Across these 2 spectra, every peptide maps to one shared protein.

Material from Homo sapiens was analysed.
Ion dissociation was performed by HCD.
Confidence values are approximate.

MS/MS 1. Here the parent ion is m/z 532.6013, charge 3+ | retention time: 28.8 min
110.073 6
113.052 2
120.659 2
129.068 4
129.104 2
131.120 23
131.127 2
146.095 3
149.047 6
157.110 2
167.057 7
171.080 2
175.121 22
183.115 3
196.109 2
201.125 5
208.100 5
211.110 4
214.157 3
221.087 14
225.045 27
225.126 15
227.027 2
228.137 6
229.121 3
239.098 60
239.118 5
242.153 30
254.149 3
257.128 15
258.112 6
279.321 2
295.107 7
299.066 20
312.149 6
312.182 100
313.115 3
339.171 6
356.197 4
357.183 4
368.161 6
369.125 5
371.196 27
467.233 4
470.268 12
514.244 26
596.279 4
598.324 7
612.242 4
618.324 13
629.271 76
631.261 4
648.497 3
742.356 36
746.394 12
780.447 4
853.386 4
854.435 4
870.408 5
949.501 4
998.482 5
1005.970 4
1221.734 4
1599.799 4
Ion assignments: 175.121 is y_1 +R | 312.182 is y_2 +H | 514.244 is y_4 +SD | 629.271 is y_5 +N[Deamidated] | 742.356 is y_6 +L | 870.408 is y_7 +Q | 998.482 is y_8 +Q | 242.153 is b_2 +LQ | 371.196 is b_3 +E | 470.268 is b_4 +V | 598.324 is b_5 +Q | 157.110 is y_1-H2O | 612.242 is y_5-NH3 | 853.386 is y_7-NH3 | 225.126 is b_2-NH3 | 214.157 is a_2 | 201.125 is int. EV-CO | 211.110 is int. EV-H2O | 228.137 is int. VQ | 229.121 is int. EV | 257.128 is int. QQ | 258.112 is int. QE | 339.171 is int. QEV-H2O | 356.197 is int. VQQ | 357.183 is int. QEV | 110.073 is H immonium
Proposed sequence: LQEVQQQLN[Deamidated]SDHR
Confidence in the match: high
Close rivals: none found

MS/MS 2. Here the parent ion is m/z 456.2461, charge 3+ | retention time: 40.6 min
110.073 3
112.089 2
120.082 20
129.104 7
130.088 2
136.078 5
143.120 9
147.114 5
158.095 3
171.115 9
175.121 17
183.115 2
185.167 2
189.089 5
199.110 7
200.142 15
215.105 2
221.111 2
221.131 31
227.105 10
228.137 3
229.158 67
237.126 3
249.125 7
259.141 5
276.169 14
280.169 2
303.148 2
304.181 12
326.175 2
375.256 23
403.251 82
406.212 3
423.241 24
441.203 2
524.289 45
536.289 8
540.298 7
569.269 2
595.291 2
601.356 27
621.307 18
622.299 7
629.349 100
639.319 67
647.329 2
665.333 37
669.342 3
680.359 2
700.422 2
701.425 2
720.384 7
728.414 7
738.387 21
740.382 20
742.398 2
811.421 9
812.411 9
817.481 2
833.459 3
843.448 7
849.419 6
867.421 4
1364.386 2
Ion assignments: 175.121 is y_1 +R | 276.169 is y_2 +T | 423.241 is y_3 +F | 524.289 is y_4 +T | 639.319 is y_5 +D | 738.387 is y_6 +V | 304.181 is b_2 +RF | 403.251 is b_3 +V | 629.349 is b_5 +PE | 728.414 is b_6 +V | 843.448 is b_7 +D | 158.095 is y_1-NH3 | 259.141 is y_2-NH3 | 406.212 is y_3-NH3 | 621.307 is y_5-H2O | 720.384 is y_6-H2O | 849.419 is y_7-H2O | 375.256 is a_3 | 601.356 is a_5 | 700.422 is a_6 | 199.110 is int. PE-CO | 215.105 is int. VD | 221.131 is int. TF-CO | 227.105 is int. PE | 249.125 is int. TF | 326.175 is int. VPE | 441.203 is int. PEVD | 112.089 is R-NH3 immonium | 120.082 is F immonium
Proposed sequence: RFVPEVDTFTR
Confidence in the match: high
Close rivals: none found

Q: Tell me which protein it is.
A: Tektin-2 (TEKT2, Q9UIF3).

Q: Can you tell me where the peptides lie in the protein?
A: LQEVQQQLNSDHR (165-177), RFVPEVDTFTR (403-413).

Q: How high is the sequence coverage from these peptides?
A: That is 24 of 430 residues, so 6%.